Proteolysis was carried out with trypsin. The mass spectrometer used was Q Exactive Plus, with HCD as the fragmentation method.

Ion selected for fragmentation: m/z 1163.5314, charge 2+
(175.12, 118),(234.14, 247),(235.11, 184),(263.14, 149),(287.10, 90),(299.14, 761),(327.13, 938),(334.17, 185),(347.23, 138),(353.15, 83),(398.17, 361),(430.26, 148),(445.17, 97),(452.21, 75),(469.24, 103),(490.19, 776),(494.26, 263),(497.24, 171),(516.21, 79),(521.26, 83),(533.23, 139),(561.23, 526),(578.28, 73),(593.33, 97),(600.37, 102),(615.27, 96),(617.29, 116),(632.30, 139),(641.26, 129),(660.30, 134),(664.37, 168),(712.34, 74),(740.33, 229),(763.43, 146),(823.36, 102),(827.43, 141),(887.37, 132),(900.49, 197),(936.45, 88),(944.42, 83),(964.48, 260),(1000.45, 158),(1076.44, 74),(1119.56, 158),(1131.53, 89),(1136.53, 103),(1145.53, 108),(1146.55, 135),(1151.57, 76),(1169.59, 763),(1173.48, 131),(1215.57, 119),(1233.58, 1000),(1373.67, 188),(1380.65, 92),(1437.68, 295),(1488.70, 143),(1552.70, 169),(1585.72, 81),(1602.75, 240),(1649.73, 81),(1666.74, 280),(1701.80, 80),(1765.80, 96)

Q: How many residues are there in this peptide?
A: The peptide has 20 residues.

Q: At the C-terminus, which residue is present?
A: Residue: lysine (K).

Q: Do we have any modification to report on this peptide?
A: Yes, list oxidation on M17.

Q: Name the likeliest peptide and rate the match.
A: {"YYYAVNDGFPGDHYAVM[Oxidation]ISK": "near certain, 99%"}

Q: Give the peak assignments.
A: {"1233.58": "y11+", "327.13": "b2+", "490.19": "b3+", "1169.59": "y11-CH4SO+", "299.14": "a2+", "561.23": "b4+", "398.17": "int(YYA)", "1437.68": "y13+", "1666.74": "y15+", "494.26": "y4+", "964.48": "y8+", "234.14": "y2+", "1602.75": "y15-CH4SO+", "900.49": "y8-CH4SO+", "1373.67": "y13-CH4SO+", "334.17": "int(YAV)", "235.11": "int(YA)", "497.24": "int(YYAV)", "1552.70": "y14+", "664.37": "y6+", "430.26": "y4-CH4SO+", "763.43": "y7-CH4SO+", "1488.70": "y14-CH4SO+", "533.23": "a4+", "632.30": "a5+", "347.23": "y3+", "660.30": "b5+", "1173.48": "b10-NH3+", "641.26": "int(PGDHYA)", "1215.57": "y11-H2O+", "617.29": "y11++", "1136.53": "y10+", "600.37": "y6-CH4SO+", "593.33": "y5+", "1765.80": "y16+", "1380.65": "y12+", "287.10": "int(NDG)", "1649.73": "y15-NH3+", "1701.80": "y16-CH4SO+"}

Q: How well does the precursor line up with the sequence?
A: Theoretical m/z = 1163.5279, thus error = +3.0 ppm.